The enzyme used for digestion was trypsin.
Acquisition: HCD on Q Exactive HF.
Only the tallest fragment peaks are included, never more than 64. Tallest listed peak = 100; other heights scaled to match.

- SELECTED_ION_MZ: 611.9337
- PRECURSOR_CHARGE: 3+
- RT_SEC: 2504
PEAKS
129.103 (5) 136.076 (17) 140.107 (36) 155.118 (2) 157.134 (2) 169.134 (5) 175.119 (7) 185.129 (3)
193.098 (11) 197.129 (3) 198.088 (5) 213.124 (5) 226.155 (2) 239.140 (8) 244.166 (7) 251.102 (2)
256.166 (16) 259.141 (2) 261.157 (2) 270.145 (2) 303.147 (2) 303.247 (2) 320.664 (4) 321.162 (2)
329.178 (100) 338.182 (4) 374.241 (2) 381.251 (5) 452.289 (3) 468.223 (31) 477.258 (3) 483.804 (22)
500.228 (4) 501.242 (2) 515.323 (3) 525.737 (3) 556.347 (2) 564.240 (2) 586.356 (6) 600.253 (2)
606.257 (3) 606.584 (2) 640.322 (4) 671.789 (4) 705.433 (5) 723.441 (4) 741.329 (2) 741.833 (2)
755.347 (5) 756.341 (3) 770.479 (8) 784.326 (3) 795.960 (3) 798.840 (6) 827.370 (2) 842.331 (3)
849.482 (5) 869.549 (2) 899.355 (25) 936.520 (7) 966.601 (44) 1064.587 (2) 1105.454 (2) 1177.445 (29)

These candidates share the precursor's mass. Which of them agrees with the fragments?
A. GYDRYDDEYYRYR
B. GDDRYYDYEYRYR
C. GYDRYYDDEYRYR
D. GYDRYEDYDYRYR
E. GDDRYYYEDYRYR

Answer D: GYDRYEDYDYRYR. How many b and y ions match? 5 for A, 4 for B, 5 for C, 9 for D and 4 for E.

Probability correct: 99%
Assignments:
  136.076 imm Y
  175.119 y1
  193.098 a2
  320.664 y4-NH3++
  329.178 y4++
  338.182 y2
  468.223 y6++
  477.258 y3-NH3
  500.228 y10+++
  525.737 y7++
  564.240 internal DRYE
  606.257 prec-NH3+++
  640.322 y4-NH3
  671.789 y9++
  741.329 y10-NH3++
  741.833 y10-NH3++ iso1
  755.347 y5-NH3
  784.326 b6
  798.840 y11-NH3++
  899.355 b7
  1177.445 b9